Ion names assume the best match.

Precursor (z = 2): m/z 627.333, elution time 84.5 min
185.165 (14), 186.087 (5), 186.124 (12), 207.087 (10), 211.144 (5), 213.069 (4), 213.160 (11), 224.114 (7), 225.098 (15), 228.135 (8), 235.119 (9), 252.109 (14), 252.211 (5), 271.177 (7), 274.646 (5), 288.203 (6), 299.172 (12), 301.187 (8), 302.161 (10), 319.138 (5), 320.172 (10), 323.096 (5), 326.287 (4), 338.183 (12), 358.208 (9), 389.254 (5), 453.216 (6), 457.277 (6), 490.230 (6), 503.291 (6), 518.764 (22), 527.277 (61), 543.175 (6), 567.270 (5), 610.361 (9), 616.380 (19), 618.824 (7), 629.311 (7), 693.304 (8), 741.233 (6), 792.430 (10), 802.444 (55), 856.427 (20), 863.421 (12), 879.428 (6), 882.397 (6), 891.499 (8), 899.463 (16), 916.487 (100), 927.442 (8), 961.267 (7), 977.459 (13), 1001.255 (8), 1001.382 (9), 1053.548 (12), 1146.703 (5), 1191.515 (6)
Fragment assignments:
y8	916.487
y9(2+)	527.277
y7	802.444
y9-NH3(2+)	518.764
y5	616.380
y8-NH3	899.463
internal SH	225.098
internal HN	252.109
y9	1053.548
b3	338.183
b3-H2O	320.172
internal SH-H2O	207.087
internal IN	228.135
precursor-NH3(2+)	618.824
internal HN-CO	224.114
y2-NH3	271.177
y4	503.291
y2	288.203
y3	389.254
Leading candidate: LSHNGEINTLR [0.99]
PTMs: none
Formula: C52H88N18O18
Monoisotopic mass: 1252.6524 Da
Cleavages seen: 7 of 10
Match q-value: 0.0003
Protein match: Glutamate synthase [NADPH] large chain (gltB, Q8KFC6)
Precursor neutral mass: 1252.651 Da
Peptide ends: one end was not made by the enzyme

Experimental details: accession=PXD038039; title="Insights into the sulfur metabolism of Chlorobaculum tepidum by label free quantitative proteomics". The sample under study is from Chlorobaculum tepidum TLS. Sample details: material: whole cell lysate; time: 20 hours post incubation. Peptides were produced with trypsin as the protease. MS2 fragmentation method: HCD.